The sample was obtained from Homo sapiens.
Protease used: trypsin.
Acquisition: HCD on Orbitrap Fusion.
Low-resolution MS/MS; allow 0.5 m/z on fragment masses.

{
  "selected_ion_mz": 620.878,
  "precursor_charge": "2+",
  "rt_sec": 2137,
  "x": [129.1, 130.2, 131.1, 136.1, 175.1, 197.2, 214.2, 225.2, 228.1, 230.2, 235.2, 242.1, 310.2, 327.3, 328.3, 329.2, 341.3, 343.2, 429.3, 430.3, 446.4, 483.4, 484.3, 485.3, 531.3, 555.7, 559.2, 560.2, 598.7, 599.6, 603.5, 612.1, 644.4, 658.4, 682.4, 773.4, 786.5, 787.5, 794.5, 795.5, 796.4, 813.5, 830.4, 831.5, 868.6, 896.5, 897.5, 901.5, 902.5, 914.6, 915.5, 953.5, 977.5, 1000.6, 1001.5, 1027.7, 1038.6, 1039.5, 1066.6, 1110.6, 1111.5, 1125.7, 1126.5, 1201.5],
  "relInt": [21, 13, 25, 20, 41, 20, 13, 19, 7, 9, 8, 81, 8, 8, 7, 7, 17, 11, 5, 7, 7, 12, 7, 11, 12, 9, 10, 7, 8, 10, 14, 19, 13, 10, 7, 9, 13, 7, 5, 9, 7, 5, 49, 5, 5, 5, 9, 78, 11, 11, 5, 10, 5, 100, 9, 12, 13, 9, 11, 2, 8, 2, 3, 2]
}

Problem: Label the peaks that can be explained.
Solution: 175.1 (y1); 197.2 (b2-NH3); 612.1 (parent-H2O 2+); 214.2 (b2); 1038.6 (a10); 786.5 (y7); 1027.7 (y9); 1066.6 (b10); 914.6 (y8); 559.2 (y5); 658.4 (y6); 953.5 (b9); 795.5 (b7); 897.5 (y8-NH3); 327.3 (b3); 310.2 (b3-NH3); 787.5 (y7 iso1); 682.4 (b6); 446.4 (y4); 915.5 (y8 iso1); 429.3 (y4-NH3); 868.6 (a8)

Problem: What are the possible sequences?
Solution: GRLQQVLTGLR (0.99)

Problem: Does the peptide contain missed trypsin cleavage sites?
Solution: Cleavage was missed after R2, for a total of 1.

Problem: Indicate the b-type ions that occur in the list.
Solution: b2, b3, b6, b7, b9 and b10.

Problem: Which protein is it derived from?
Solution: Tubulin-specific chaperone D (TBCD, Q9BTW9), residues 789 to 799.

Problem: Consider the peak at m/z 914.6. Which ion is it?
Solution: The peak at m/z 914.6 is the ion y8, which here means the last 8 residues (QQVLTGLR), charge 1+.